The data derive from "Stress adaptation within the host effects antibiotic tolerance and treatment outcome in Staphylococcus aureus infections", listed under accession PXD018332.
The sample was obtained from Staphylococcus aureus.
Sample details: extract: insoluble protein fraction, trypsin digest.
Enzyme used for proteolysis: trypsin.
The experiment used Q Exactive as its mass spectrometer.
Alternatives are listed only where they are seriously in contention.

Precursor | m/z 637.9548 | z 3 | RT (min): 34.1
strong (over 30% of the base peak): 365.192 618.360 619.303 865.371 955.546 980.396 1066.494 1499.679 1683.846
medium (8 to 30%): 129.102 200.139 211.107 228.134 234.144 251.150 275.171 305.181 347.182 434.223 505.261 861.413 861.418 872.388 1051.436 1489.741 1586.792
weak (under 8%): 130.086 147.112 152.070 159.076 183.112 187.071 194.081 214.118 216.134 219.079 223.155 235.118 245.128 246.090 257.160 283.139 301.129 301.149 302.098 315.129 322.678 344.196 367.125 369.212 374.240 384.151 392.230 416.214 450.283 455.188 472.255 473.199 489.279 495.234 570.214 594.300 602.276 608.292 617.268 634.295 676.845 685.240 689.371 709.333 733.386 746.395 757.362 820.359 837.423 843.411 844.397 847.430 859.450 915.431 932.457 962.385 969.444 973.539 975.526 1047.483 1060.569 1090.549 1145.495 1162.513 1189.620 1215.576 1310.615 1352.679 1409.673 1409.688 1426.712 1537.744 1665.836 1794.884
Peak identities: 147.11 [y1 +K] | 234.14 [y2 +S] | 305.18 [y3 +A] | 434.22 [y4 +E] | 505.26 [y5 +A] | 619.30 [y6 +N] | 865.37 [y8 +DM] | 980.40 [y9 +D] | 1051.44 [y10 +A] | 228.13 [b2 +NI] | 365.19 [b3 +H] | 689.37 [b6 +IPN] | 746.40 [b7 +G] | 861.42 [b8 +D] | 932.46 [b9 +A] | 1047.48 [b10 +D] | 1162.51 [b11 +D] | 129.10 [y1-H2O] | 130.09 [y1-NH3] | 216.13 [y2-H2O] | 416.21 [y4-H2O] | 602.28 [y6-NH3] | 301.15 [y6-H2O^2] | 962.39 [y9-H2O] | 211.11 [b2-NH3] | 347.18 [b3-H2O] | 843.41 [b8-H2O] | 844.40 [b8-NH3] | 915.43 [b9-NH3] | 200.14 [a2] | 302.10 [int DAD] | 315.13 [int NAE] | 384.15 [int PNGD] | 455.19 [int PNGDA] | 570.21 [int PNGDAD]
Peptide: NIHIPNGDADDMNAEASK (confident, 99%)
PTMs: none
Molecular formula: C77H122N24O31S
Explained intensity: 42%
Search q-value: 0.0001
Protein: Glucosamine-6-phosphate deaminase (nagB, P65512)
Position in protein: 99-116
Residues the ladder does not order: N1-I2, I4-N6
Probably co-isolated: VQPPHYVDKNDPFVQK/3 at m/z 637.66, with 275.17 [y2] | 374.24 [y3] | 618.36 [y5] | 733.39 [y6] | 847.43 [y7] | 975.53 [y8] | 1090.55 [y9] | 1189.62 [y10] | 1352.68 [y11] | 1489.74 [y12] | 1537.74 [b13] | 1586.79 [y13] | 1683.85 [y14]